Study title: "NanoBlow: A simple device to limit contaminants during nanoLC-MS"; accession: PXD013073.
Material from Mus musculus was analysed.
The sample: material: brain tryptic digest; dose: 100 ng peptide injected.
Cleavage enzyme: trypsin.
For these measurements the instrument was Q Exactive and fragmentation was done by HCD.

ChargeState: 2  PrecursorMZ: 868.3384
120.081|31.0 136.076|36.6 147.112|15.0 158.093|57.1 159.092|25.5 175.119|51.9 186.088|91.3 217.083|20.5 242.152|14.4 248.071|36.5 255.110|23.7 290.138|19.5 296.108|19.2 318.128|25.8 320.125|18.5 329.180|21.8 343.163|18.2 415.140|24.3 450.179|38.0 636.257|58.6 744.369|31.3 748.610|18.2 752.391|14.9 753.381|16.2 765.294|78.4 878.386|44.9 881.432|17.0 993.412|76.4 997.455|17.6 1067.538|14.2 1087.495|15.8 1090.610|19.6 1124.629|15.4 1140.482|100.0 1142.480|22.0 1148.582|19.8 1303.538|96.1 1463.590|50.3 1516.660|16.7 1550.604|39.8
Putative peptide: NASC(+57.02)YFDIEWC(+57.02)DR
Certainty: 90%
Modified residues: carbamidomethylation on C4 and carbamidomethylation on C11
Elemental formula: C74H102N20O25S2
Theoretical neutral mass: 1734.6766 Da
Mass error: -8.3 ppm
Species: Mus musculus
Observed mass: 1734.662 Da
Ion assignments: [(120.081, "imm. F"), (136.076, "imm. Y"), (158.093, "a2"), (159.092, "imm. W"), (175.119, "y1"), (186.088, "b2"), (248.071, "internal SC(+57.02)"), (255.110, "b3-18"), (415.140, "b4-18"), (450.179, "y3"), (636.257, "y4"), (765.294, "y5"), (878.386, "y6"), (993.412, "y7"), (1140.482, "y8"), (1303.538, "y9"), (1463.590, "y10"), (1550.604, "y11")]